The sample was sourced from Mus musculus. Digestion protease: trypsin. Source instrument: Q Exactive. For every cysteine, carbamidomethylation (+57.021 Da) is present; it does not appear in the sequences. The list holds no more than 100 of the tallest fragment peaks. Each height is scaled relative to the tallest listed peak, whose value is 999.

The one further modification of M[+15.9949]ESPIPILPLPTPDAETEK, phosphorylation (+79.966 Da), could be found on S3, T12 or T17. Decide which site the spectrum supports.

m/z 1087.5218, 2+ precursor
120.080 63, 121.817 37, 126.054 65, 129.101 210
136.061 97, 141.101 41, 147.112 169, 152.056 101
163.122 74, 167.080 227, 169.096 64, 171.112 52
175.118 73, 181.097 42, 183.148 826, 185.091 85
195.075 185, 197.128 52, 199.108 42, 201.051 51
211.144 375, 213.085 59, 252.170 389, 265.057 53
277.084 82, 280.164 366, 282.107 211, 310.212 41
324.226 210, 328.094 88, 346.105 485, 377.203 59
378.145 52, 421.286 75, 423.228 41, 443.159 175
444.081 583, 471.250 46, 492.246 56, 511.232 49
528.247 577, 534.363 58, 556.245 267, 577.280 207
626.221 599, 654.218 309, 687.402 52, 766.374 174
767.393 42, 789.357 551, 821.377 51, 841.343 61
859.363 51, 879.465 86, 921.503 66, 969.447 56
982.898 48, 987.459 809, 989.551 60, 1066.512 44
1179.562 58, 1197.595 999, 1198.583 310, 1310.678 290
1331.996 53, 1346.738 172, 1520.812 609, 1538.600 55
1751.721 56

So it is S3: M[+15.9949]ES[+79.9663]PIPILPLPTPDAETEK. S3 fits y9+ at 987.459, y11+ at 1197.595 and y14+ at 1520.812; the alternative, T12, fails to. Ion(s) y9+ at 987.459, y11+ at 1197.595 and y14+ at 1520.812: match for S3, no match for T17.

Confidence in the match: near certain
Peak assignments: 129.101: y1-H2O+; 147.112: y1+; 171.112: internal PT-CO; 181.097: internal PT-H2O; 183.148: internal PI-CO; 199.108: internal PT; 211.144: internal PI; 213.085: b2-CH4SO+; 265.057: internal S[+79.9663]P; 277.084: b2+; 324.226: internal IPI; 346.105: b3-H3PO4+; 377.203: y3+; 443.159: b4-H3PO4+; 444.081: b3+; 534.363: internal PIPIL; 556.245: b5-H3PO4+; 577.280: y5+; 626.221: a5+; 654.218: b5+; 766.374: b7-H3PO4+; 789.357: y7+; 879.465: b8-H3PO4+; 969.447: y9-H2O+; 987.459: y9+; 1197.595: y11+; 1310.678: y12+; 1520.812: y14+